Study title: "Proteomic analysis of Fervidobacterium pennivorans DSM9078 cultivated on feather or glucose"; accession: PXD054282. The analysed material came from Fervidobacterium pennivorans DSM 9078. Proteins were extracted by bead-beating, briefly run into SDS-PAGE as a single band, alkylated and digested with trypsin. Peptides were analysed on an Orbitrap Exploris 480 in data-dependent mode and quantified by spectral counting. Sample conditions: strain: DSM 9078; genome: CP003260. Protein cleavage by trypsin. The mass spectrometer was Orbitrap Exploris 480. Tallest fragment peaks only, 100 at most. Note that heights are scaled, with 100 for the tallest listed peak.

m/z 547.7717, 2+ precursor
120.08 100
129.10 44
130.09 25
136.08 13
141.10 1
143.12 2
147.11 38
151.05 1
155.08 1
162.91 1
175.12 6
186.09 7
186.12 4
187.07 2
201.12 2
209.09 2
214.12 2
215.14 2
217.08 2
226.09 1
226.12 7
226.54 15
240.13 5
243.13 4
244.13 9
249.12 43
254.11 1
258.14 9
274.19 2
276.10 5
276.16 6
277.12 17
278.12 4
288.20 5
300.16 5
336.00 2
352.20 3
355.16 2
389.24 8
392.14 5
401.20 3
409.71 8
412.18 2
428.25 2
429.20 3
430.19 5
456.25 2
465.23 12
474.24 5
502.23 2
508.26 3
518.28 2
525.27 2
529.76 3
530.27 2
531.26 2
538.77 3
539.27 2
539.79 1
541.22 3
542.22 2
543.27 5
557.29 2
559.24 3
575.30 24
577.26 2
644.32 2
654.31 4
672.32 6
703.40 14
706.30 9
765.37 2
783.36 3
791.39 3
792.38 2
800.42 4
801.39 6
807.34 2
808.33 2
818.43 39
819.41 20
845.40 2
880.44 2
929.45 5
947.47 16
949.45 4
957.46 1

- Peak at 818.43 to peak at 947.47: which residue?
  Subtraction gives 129.04, which matches the residue mass of glutamate (E) (129.04).

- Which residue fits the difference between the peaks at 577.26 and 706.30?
  Taking the difference yields 129.04, in agreement with glutamate (E), residue mass 129.04.

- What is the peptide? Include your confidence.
  FEDKGELEK
Estimated confidence: 99%

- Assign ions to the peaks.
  {"120.08": "immonium F", "129.10": "y1-H2O", "130.09": "y1-NH3", "147.11": "y1", "186.12": "int KG", "187.07": "int GE", "215.14": "int EL-CO", "243.13": "int EL", "244.13": "int DK", "249.12": "a2", "258.14": "y2-H2O", "276.16": "y2", "277.12": "b2", "300.16": "int GEL", "352.20": "y6++", "389.24": "y3", "392.14": "b3", "401.20": "y7-NH3++", "409.71": "y7++", "428.25": "int KGEL", "429.20": "int GELE", "430.19": "int EDKG", "465.23": "y8-H2O++", "474.24": "y8++", "502.23": "b4-H2O", "518.28": "y4", "538.77": "precursor-H2O++", "539.27": "precursor-NH3++", "557.29": "y5-H2O", "575.30": "y5", "577.26": "b5", "703.40": "y6", "706.30": "b6", "800.42": "y7-H2O", "801.39": "y7-NH3", "818.43": "y7", "929.45": "y8-H2O", "947.47": "y8"}

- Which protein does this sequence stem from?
  Probable glycine dehydrogenase (decarboxylating) subunit 2 (gcvPB, H9UCE6), residues 145 to 153.

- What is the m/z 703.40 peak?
  Ion: y6. m/z: 703.40. Corresponds to the last 6 residues (KGELEK), charge 1+.

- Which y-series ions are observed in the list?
  y1, y2, y3, y4, y5, y6, y7 and y8.